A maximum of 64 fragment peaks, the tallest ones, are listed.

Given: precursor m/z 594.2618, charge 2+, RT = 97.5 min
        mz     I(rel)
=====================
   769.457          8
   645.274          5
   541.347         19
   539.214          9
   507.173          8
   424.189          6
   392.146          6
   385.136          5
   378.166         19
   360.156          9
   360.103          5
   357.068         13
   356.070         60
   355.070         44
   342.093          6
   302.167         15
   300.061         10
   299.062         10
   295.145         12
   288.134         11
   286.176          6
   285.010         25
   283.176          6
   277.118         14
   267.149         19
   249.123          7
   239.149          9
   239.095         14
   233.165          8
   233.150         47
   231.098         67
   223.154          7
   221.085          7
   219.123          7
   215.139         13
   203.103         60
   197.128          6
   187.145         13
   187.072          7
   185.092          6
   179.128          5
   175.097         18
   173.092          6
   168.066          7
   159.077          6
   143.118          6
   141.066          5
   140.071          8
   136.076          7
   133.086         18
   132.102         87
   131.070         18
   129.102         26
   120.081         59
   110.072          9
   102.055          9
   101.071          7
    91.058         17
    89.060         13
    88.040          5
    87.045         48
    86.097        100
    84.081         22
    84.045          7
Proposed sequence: TEFFEDDATL (confidence 90%)
Chemical formula: C53H74N10O21 | Precursor error: +5.1 ppm | Species: Homo sapiens | Stretches of unproven order: T1-E2, F4-A8
Labelled peaks:
imm(L/I) 86.097
y1 132.102
b2 231.098
a2 203.103
imm(F) 120.081
y2 233.150
b3 378.166
internal FF-CO 267.149
internal EF 277.118
y2-H2O 215.139
internal FF 295.145
b3-H2O 360.156
imm(E) 102.055
internal FFED 539.214
internal FEDD 507.173
imm(E-H2O) 84.045
internal DA 187.072
internal EF-CO 249.123
internal FED 392.146
internal DA-CO 159.077
internal AT 173.092
y3-H2O 286.176
internal EFF 424.189
internal EDD-H2O 342.093
internal EDD 360.103
imm(D) 88.040
y6-H2O 645.274

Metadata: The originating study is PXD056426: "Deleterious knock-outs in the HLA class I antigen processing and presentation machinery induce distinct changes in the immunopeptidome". organism=Homo sapiens. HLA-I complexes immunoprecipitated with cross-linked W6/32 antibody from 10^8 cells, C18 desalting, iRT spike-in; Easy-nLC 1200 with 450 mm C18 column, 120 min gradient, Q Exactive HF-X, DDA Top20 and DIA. Conditions of this sample: strain: HAP1; material: cultured cells; extract: HLA class I immunopeptides (W6/32 immunoprecipitation). Proteolytic digestion was not part of the sample preparation. Method used for fragmentation: HCD.